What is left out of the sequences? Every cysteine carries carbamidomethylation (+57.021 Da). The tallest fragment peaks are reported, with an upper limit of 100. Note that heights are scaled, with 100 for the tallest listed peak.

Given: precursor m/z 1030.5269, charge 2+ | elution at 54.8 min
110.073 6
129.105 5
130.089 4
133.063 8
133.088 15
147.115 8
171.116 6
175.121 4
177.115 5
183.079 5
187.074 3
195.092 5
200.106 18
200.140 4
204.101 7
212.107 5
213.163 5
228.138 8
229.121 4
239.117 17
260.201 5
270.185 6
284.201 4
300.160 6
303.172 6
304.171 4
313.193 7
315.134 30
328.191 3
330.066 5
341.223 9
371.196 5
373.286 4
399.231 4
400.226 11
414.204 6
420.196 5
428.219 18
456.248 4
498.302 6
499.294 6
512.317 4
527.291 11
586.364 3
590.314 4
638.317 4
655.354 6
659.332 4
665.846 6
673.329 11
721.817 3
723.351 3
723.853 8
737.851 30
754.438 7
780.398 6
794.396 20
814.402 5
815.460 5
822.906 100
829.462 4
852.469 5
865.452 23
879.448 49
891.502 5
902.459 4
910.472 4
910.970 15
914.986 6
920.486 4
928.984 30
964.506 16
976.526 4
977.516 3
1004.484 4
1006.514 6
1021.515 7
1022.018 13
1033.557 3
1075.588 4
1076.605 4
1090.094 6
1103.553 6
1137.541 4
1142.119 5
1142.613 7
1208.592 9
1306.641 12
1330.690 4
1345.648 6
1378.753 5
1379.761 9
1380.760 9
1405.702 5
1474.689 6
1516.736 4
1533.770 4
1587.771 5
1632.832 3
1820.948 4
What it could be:
1. AQDIVQVHDMAHELGIVAN (near certain)
Modifications: none
Calculated mass: 2059.0157 Da
Matched intensity: 64%
Bond coverage: 16 of 18
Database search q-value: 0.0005
Protein match: Glutamine--fructose-6-phosphate aminotransferase [isomerizing] (glmS, A0A2X0QFP9)
Protein's organism: Brochothrix thermosphacta
Cleavage: one end was not made by the enzyme
Fragment ions:
imm H 110.07
y1 133.06
internal-LG 171.12
b2-17 183.08
y2-17 187.07
b2 200.11
y2 204.10
internal-IV 213.16
internal-VQ 228.14
internal-DI 229.12
internal-GIV 270.19
internal-LGI 284.20
internal-ELG 300.16
y3 303.17
b3 315.13
internal-DIV 328.19
internal-IVQ 341.22
y4-17 399.23
a4 400.23
b4 428.22
y5-17 456.25
a5 499.29
b5 527.29
y6 586.36
b6-17 638.32
b6 655.35
b12^2+ 673.33
b13^2+ 737.85
b14^2+ 794.40
b15-17^2+ 814.40
b15^2+ 822.91
y8 852.47
b16^2+ 879.45
b17^2+ 928.98
b18^2+ 964.51
b9 1006.51
p-18^2+ 1021.52
p-17^2+ 1022.02
b10 1137.54
b11 1208.59
y12 1306.64
b12 1345.65
y13 1405.70
b13 1474.69
y14-17 1516.74
y14 1533.77
b14 1587.77
y15 1632.83

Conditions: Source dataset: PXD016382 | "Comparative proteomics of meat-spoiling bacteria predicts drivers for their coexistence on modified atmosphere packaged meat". Sample details: material: bacterial cells; medium: meat simulation medium; time: exponential growth phase. Proteins were subjected to digestion with trypsin. The instrument in this experiment was Q Exactive HF-X; ions were fragmented by HCD.